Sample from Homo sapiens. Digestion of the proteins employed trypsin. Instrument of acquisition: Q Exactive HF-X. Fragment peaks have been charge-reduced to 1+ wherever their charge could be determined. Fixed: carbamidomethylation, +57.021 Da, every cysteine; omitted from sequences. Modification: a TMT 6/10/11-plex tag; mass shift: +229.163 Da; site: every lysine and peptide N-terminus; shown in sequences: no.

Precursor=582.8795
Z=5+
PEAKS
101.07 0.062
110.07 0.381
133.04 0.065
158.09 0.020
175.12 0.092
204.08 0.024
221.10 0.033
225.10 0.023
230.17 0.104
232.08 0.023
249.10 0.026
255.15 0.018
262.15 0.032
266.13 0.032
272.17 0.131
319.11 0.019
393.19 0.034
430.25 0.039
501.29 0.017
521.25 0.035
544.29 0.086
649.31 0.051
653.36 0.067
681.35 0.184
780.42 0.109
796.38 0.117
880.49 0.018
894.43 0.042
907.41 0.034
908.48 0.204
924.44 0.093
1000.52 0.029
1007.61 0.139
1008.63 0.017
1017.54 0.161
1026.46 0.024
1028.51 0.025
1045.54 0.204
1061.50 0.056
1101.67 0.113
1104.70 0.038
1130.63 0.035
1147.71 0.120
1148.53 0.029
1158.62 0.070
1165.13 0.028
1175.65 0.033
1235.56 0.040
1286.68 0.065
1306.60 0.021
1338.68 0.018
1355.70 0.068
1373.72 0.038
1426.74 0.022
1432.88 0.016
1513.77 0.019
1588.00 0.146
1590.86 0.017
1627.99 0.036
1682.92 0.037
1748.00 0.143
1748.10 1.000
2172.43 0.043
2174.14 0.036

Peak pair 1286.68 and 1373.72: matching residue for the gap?
Measured gap 87.04 versus residue mass 87.03: a match to serine (S).

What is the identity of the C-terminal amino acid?
Residue: arginine (R).

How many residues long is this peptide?
Length: 23 residues.

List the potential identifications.
AENHVQHLQSACASSHQFQQMSR 99%

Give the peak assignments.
{"y1": 175.12, "y2": 262.15, "y3": 393.19, "y4": 521.25, "y5": 649.31, "y6": 796.38, "y7": 924.44, "y8": 1061.50, "y9": 1148.53, "y10": 1235.56, "y11": 1306.60, "b2": 430.25, "b3": 544.29, "b4": 681.35, "b5": 780.42, "b6": 908.48, "b7": 1045.54, "b8": 1158.62, "b9": 1286.68, "b10": 1373.72, "y1-NH3": 158.09, "y7-NH3": 907.41, "b7-NH3": 1028.51, "b10-H2O": 1355.70, "b11-H2O": 1426.74, "a4": 653.36, "a6": 880.49, "a7": 1017.54, "a8": 1130.63, "internal-AC-CO": 204.08, "internal-SH": 225.10, "internal-AC": 232.08, "internal-QH": 266.13, "internal-SAC": 319.11, "Q immonium": 101.07, "H immonium": 110.07, "C(cam) immonium": 133.04, "tag ion": 230.17}

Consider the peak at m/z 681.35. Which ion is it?
It is b4 at m/z 681.35: the first 4 residues (AENH), charge 1+.

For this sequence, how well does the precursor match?
Computed m/z 582.8795, giving 0.0 ppm error.

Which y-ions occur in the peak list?
y1, y2, y3, y4, y5, y6, y7, y8, y9, y10 and y11.